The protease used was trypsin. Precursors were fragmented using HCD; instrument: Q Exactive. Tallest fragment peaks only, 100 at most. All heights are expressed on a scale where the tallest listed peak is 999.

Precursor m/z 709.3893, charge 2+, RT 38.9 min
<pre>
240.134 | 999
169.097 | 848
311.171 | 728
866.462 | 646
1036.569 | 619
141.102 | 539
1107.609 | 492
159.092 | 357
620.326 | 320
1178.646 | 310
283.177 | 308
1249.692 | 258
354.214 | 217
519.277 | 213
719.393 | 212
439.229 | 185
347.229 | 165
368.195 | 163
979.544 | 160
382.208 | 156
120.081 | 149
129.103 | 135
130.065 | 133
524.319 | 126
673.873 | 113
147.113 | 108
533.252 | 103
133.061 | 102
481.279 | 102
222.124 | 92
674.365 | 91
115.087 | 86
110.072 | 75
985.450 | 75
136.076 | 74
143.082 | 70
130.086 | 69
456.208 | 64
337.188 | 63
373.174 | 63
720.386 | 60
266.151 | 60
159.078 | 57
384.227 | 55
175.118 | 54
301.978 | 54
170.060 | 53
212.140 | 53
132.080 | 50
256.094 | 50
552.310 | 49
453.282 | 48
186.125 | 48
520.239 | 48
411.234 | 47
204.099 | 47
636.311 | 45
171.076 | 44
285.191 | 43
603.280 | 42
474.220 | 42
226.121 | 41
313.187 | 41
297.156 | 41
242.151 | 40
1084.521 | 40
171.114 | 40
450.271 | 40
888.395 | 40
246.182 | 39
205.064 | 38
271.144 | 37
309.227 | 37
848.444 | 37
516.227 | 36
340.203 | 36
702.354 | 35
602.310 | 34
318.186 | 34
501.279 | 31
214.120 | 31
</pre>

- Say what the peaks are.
    147.11 y1 +K
  246.18 y2 +V
  347.23 y3 +T
  519.28 y5 +GD
  620.33 y6 +T
  719.39 y7 +V
  866.46 y8 +F
  979.54 y9 +I
  1036.57 y10 +G
  1107.61 y11 +A
  1178.65 y12 +A
  1249.69 y13 +A
  673.87 y14++ +P
  169.10 b2 +AP
  240.13 b3 +A
  311.17 b4 +A
  382.21 b5 +A
  439.23 b6 +G
  552.31 b7 +I
  129.10 y1-H2O
  130.09 y1-NH3
  602.31 y6-H2O
  848.44 y8-H2O
  222.12 b3-H2O
  141.10 a2
  212.14 a3
  283.18 a4
  354.21 a5
  411.23 a6
  524.32 a7
  115.09 int(AA-CO)
  143.08 int(AA)
  159.08 int(TG)
  171.11 int(GI)
  214.12 int(AAA)
  242.15 int(AGI)
  313.19 int(AAGI)
  368.20 int(PAAAG)
  373.17 int(VTGD)
  481.28 int(PAAAGI)
  120.08 imm. F

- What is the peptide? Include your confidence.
  APAAAGIFVTGDTVK
Confidence: very strong
Not ruled out: nothing close

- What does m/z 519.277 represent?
  The ion at m/z 519.277 is y5, corresponding to the last 5 residues (GDTVK), charge 1+.

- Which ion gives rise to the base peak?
  Identity of m/z 240.134: b3 - the first 3 residues (APA), charge 1+.

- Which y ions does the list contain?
  y1, y2, y3, y5, y6, y7, y8, y9, y10, y11, y12, y13 and y14.

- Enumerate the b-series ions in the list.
  b2, b3, b4, b5, b6 and b7.